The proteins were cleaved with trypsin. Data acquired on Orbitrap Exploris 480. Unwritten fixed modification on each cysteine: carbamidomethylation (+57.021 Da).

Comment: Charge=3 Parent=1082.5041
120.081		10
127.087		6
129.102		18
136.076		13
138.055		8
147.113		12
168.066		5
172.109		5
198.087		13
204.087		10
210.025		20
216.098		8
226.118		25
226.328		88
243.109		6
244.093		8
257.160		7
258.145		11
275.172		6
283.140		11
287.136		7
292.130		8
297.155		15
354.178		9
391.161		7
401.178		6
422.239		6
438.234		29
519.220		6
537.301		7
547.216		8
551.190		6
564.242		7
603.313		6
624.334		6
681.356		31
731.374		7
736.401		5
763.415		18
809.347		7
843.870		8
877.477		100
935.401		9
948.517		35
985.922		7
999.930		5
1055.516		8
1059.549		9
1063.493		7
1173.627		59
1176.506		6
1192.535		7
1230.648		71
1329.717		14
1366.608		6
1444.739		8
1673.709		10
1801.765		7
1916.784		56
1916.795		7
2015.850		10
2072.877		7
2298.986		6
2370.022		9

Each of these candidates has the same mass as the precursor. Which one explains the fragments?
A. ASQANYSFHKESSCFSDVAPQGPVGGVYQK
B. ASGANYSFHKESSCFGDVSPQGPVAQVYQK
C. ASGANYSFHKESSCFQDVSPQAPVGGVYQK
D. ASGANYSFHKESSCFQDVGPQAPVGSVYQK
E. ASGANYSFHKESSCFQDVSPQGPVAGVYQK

Candidate D, ASGANYSFHKESSCFQDVGPQAPVGSVYQK.

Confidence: firm
Annotation: y8 (877.477), y12 (1230.648), y11 (1173.627), b17 (1916.784), y9 (948.517), y6 (681.356), y3 (438.234), int PQ (226.118), y1-H2O (129.102), int PQA (297.155), y13 (1329.717), imm. Y (136.076), b3-H2O (198.087), y1 (147.113), int GPQ (283.140), y2-NH3 (258.145), imm. F (120.081), b18 (2015.850), b15 (1673.709), int GPQA (354.178), y10-NH3 (1059.549), b9 (935.401), b6-NH3 (547.216), int QD (244.093), b3 (216.098), int YQ (292.130), y14 (1444.739), y4 (537.301), b10 (1063.493), int FQD (391.161), b16 (1801.765), b11 (1192.535), b19 (2072.877), b6 (564.242), b4 (287.136), y2-H2O (257.160), y2 (275.172), int PVGSVY (603.313), b22-NH3^2 (1176.506), b13 (1366.608), int GAN (243.109), int CFQD (551.190), b5 (401.178), y5 (624.334)